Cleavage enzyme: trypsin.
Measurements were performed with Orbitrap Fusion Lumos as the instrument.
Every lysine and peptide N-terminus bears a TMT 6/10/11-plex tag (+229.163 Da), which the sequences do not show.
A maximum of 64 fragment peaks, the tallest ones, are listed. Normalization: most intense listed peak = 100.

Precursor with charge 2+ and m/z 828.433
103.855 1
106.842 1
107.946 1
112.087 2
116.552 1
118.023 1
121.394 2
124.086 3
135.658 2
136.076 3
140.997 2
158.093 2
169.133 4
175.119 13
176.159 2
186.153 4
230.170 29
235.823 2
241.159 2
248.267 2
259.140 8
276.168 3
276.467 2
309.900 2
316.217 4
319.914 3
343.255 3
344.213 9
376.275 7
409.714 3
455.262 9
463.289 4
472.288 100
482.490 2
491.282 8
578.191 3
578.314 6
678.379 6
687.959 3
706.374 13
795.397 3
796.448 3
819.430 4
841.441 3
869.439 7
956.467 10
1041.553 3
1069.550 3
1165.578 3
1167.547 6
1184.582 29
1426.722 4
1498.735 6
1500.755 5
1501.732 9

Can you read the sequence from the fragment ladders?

For precursor m/z 828.433 and charge 2+: neutral mass 1654.851 Da.

From the C-terminus, the y series, with water plus one proton (19.018) as its origin:
y1 175.119: +156.101 = R
y2 276.168: +101.049 = T
y4 472.288: +196.120 = a gap that fits P + V (order open)
y(n) 1165.578: +693.290 = a gap of unknown composition
Spacing between the final y ion and MH+: 490.28 = a gap that fits F + N, after taking off the terminal +229.16 (order open)

Take a proton (1.007) as the start and read the b series from the N-terminus:
b1 344.213: +343.206 = N with the terminal +229.16
b2 491.282: +147.069 = F
b3 578.314: +87.032 = S
b4 706.374: +128.060 = Q
b5 869.439: +163.065 = Y
b6 956.467: +87.028 = S
b7 1069.550: +113.083 = L/I
b8 1184.582: +115.032 = D

From these steps alone: NFSQYSLD[196.120]TR. L is written for L/I.

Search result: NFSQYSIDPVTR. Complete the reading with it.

Gap 196.120 -> PV (196.121)
Total: 1654.852 Da calculated, 1654.851 Da from the precursor.

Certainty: almost certain, 99%
Fragment matches: 112.09: R-NH3 immonium | 136.08: Y immonium | 158.09: y1-NH3 | 175.12: y1 | 230.17: intact tag | 259.14: y2-NH3 | 276.17: y2 | 316.22: a1 | 344.21: b1 | 455.26: y4-NH3 | 463.29: a2 | 472.29: y4 | 491.28: b2 | 578.31: b3 | 678.38: a4 | 706.37: b4 | 819.43: prec-H2O^2 | 841.44: a5 | 869.44: b5 | 956.47: b6 | 1041.55: a7 | 1069.55: b7 | 1165.58: y10 | 1167.55: b8-NH3 | 1184.58: b8